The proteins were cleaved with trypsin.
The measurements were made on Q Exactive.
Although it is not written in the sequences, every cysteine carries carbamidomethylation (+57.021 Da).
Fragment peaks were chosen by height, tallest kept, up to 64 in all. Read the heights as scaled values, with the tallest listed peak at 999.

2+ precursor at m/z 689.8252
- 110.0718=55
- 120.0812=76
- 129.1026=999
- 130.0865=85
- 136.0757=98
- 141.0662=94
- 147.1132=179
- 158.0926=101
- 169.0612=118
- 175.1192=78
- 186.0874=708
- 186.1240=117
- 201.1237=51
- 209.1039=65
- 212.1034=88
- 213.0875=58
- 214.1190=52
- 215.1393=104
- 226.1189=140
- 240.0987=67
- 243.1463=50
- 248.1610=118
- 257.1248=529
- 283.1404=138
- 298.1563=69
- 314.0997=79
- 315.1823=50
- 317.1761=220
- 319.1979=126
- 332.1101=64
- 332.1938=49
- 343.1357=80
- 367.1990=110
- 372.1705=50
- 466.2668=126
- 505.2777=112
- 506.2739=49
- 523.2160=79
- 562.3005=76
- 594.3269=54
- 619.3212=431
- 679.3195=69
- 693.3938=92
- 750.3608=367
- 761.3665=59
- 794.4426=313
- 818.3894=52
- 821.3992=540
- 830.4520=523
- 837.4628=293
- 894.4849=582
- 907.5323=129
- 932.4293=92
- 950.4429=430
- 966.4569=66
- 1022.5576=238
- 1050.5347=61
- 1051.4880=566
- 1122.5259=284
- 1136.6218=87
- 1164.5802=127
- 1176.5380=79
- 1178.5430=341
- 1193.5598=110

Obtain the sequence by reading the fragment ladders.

In neutral form, the 2+ precursor at m/z 689.8252 has a mass of 1377.636 Da.

In the y series, reading runs from the C-terminus and begins at water plus a proton (19.018):
y1 147.1132: +128.0954 = K
y2 248.1610: +101.0478 = T
y3 319.1979: +71.0369 = A
y4 505.2777: +186.0798 = W
y5 562.3005: +57.0228 = G
y6 619.3212: +57.0207 = G
y7 750.3608: +131.0396 = M
y8 821.3992: +71.0384 = A
y9 950.4429: +129.0437 = E
y10 1051.4880: +101.0451 = T
y11 1122.5259: +71.0379 = A
y12 1193.5598: +71.0339 = A
Whole peptide (MH+) minus the last y ion: 185.08 = maybe A + N, or G + Q; order not shown

b series, read from the N-terminus, beginning at a proton (1.007):
b2 186.0874: +185.0801 = maybe A + N, or G + Q; order not shown
b3 257.1248: +71.0374 = A

The steps fix [185.0801]AATEAMGGWATK, where a mass stands for residues that they leave open.

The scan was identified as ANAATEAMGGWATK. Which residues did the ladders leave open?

185.0801: AN, 185.080 by calculation
Total: 1377.635 Da calculated, 1377.636 Da from the precursor.

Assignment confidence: 99%
Assigned peaks:
m/z 129.10: y1-H2O
m/z 130.09: y1-NH3
m/z 147.11: y1
m/z 158.09: a2
m/z 169.06: b2-NH3
m/z 186.09: b2
m/z 240.10: b3-NH3
m/z 248.16: y2
m/z 257.12: b3
m/z 319.20: y3
m/z 505.28: y4
m/z 562.30: y5
m/z 619.32: y6
m/z 750.36: y7
m/z 821.40: y8
m/z 932.43: y9-H2O
m/z 950.44: y9
m/z 1051.49: y10
m/z 1122.53: y11
m/z 1176.54: y12-NH3
m/z 1193.56: y12